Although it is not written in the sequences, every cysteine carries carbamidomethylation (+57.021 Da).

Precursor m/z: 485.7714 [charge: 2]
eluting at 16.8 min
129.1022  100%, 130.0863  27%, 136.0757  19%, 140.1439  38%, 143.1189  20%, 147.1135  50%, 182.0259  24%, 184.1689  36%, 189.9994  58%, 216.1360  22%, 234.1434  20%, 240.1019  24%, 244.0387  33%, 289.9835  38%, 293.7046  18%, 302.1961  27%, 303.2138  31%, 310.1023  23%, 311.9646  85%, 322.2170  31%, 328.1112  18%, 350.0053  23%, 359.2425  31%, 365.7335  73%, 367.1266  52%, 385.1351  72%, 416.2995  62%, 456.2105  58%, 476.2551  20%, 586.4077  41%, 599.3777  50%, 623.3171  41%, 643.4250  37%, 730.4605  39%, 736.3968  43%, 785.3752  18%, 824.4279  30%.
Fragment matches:
ion	m/z
y1-H2O	129.1022
y7++	365.7335
b4	385.1351
y3	416.2995
b4-H2O	367.1266
y1	147.1135
y5	586.4077
y7	730.4605
y6	643.4250
y2	303.2138
y6++	322.2170
b8	824.4279
y1-NH3	130.0863
b3-H2O	310.1023
y5++	293.7046
b3	328.1112
Possible peptides:
#1 [Gln->pyro-Glu]-QESGVALRK, probability 99%
Modified residues: cyclisation to pyroglutamate on the N-terminus
Molecular formula: C41H71N13O14
Precursor mass error: +4.0 ppm
Share of listed intensity explained: 49%
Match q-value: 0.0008
Residues whose order the peaks leave open: Q1-E2, V5-A6

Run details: Digestion protease: trypsin. These are HCD spectra acquired on LTQ Orbitrap Elite.